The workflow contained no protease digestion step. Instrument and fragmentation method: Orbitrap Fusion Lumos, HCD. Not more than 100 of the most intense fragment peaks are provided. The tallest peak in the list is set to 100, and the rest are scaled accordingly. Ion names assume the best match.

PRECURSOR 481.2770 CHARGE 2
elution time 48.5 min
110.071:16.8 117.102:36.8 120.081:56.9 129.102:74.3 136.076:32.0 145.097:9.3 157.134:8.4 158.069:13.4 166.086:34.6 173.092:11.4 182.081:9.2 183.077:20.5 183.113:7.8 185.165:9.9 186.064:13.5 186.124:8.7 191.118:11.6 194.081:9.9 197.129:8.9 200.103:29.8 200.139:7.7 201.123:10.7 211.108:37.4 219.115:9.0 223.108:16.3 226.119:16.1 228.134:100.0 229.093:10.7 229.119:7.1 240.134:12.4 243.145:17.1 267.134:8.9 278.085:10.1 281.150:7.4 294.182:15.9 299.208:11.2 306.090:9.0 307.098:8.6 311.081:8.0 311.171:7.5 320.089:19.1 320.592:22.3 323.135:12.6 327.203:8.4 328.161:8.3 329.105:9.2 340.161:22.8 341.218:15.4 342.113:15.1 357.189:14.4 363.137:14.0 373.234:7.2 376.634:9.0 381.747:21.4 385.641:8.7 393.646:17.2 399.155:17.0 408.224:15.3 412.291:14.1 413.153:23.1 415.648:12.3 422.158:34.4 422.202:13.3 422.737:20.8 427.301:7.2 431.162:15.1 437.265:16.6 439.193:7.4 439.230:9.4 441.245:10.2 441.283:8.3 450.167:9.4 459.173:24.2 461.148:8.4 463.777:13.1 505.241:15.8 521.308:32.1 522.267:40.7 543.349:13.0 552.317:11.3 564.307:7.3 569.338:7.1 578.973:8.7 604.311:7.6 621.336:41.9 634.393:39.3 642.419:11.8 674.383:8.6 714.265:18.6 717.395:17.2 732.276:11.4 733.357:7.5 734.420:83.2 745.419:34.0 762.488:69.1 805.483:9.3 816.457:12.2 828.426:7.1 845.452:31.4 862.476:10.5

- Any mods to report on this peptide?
  Modifications to report: none.

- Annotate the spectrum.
  228.13 (b2+); 734.42 (y6+); 120.08 (imm(F)); 621.34 (y5+); 522.27 (y4+); 211.11 (b2-NH3+); 166.09 (y1+); 845.45 (y7-NH3+); 717.40 (y6-NH3+); 294.18 (y2+); 505.24 (y4-NH3+); 341.22 (b3+); 408.22 (y3+); 357.19 (int. NNK); 862.48 (y7+); 441.25 (int. IVNN); 327.20 (int. IVN); 328.16 (int. VNN); 200.14 (a2+); 604.31 (y5-NH3+); 311.17 (y5++)

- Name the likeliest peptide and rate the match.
  VQIVNNKF
Certainty: 99%
Alternative assignments: none

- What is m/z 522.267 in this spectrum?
  For m/z 522.267, the assignment is y4+: the last 4 residues (NNKF), charge 1+.